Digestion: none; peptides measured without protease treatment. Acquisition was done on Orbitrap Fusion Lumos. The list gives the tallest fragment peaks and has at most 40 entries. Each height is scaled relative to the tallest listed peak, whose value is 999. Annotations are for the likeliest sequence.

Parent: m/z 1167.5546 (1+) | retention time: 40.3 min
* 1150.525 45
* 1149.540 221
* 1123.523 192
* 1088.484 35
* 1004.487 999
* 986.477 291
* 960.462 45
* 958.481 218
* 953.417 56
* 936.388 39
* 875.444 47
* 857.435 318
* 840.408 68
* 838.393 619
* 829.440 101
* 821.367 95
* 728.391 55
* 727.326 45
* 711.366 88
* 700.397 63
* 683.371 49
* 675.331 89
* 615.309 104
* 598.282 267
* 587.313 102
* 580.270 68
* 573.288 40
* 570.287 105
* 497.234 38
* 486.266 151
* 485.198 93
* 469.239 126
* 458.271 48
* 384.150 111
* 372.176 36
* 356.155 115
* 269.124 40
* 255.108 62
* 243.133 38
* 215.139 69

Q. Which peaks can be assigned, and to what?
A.
838.393,y6
953.417,y7
215.139,b2
486.266,b4
615.309,b5
728.391,b6
857.435,b7
986.477,b8
821.367,y6-NH3
936.388,y7-NH3
469.239,b4-NH3
598.282,b5-NH3
711.366,b6-NH3
840.408,b7-NH3
458.271,a4
587.313,a5
700.397,a6
829.440,a7
958.481,a8
1149.540,p-H2O
1150.525,p-NH3
243.133,EL internal
372.176,ELE internal

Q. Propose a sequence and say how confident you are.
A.
1. LTDRELEEY	99%

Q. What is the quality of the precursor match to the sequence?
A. Computed m/z 1167.5528, giving +1.5 ppm error.

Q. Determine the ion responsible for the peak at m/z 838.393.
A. m/z 838.393: y6, the last 6 residues (RELEEY), charge 1+.

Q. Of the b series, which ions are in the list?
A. b2, b4, b5, b6, b7 and b8.